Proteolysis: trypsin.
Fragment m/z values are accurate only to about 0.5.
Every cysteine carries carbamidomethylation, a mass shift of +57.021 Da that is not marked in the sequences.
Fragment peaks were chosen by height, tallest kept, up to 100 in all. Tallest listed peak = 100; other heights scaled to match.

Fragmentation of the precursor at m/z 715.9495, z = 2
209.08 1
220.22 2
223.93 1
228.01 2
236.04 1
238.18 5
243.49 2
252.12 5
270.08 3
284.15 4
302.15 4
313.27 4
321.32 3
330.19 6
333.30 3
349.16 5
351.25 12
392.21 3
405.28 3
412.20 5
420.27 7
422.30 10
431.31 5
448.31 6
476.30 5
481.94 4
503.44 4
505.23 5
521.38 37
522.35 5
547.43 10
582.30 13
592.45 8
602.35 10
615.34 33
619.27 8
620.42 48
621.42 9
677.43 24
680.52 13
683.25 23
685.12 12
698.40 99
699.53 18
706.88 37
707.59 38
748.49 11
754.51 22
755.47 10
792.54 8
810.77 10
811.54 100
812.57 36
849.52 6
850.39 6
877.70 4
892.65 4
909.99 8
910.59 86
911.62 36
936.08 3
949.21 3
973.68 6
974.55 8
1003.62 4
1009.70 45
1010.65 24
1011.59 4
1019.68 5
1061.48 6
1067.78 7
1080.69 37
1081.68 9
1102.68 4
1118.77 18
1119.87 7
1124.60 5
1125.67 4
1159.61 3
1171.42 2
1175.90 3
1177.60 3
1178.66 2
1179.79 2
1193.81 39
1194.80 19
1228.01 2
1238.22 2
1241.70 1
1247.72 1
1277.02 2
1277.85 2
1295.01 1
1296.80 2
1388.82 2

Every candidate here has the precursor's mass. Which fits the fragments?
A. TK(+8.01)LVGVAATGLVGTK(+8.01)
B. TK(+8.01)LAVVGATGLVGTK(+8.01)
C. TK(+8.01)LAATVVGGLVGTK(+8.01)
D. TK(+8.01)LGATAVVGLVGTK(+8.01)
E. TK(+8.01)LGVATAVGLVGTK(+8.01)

Best fit: B

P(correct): 99%
Peak identities: 811.54 [y9] | 910.59 [y10] | 620.42 [b6] | 1009.70 [y11] | 1193.81 [y13] | 1080.69 [y12] | 521.38 [b5] | 706.88 [p-H2O++] | 911.62 [y10 iso1] | 812.57 [y9 iso1] | 677.43 [b7] | 1010.65 [y11 iso1] | 683.25 [y7] | 754.51 [y8] | 1194.80 [y13 iso1] | 1118.77 [b12] | 582.30 [y6] | 351.25 [b3] | 748.49 [b8] | 602.35 [b6-H2O] | 755.47 [y8 iso1] | 422.30 [b4] | 621.42 [b6 iso1] | 1081.68 [y12 iso1] | 592.45 [a6] | 1119.87 [b12 iso1] | 849.52 [b9] | 1019.68 [b11] | 522.35 [b5 iso1] | 412.20 [y4] | 313.27 [y3] | 892.65 [y10-H2O] | 503.44 [b5-H2O] | 333.30 [b3-H2O] | 405.28 [b4-NH3] | 220.22 [b2-H2O]